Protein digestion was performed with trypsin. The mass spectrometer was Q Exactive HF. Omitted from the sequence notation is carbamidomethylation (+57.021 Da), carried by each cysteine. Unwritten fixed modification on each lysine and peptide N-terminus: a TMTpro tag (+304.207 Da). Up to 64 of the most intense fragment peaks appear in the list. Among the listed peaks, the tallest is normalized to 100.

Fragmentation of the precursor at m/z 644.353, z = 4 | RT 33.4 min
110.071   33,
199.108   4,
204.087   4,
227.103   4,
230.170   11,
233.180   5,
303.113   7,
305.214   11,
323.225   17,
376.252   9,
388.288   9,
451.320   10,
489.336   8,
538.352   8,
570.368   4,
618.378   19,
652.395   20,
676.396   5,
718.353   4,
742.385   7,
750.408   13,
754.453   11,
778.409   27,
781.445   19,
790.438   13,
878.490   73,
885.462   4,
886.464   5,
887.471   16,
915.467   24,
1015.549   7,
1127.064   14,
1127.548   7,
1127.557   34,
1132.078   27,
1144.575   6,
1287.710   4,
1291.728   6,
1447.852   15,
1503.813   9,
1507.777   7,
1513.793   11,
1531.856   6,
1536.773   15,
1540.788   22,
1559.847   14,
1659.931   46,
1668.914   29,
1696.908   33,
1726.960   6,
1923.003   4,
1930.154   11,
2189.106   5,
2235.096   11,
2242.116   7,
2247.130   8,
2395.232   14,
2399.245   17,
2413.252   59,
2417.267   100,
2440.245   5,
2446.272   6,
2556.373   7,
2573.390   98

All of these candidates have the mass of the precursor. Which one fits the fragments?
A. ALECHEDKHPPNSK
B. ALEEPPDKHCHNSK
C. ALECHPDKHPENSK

C; ALECHPDKHPENSK. Tally of matched b and y ions: 10 for A, 7 for B and 17 for C.

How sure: 99%
Explained peaks: 110.07: imm. H | 305.21: whole tag | 376.25: b1 | 451.32: y1 | 489.34: b2 | 538.35: y2 | 618.38: b3 | 652.40: y3 | 778.41: b4 | 781.45: y4 | 878.49: y5 | 887.47: a5 | 915.47: b5 | 1015.55: y6 | 1127.55: b7 | 1447.85: y7 | 1531.86: a8 | 1559.85: b8 | 1659.93: y9 | 1668.91: a9 | 1696.91: b9 | 1923.00: b11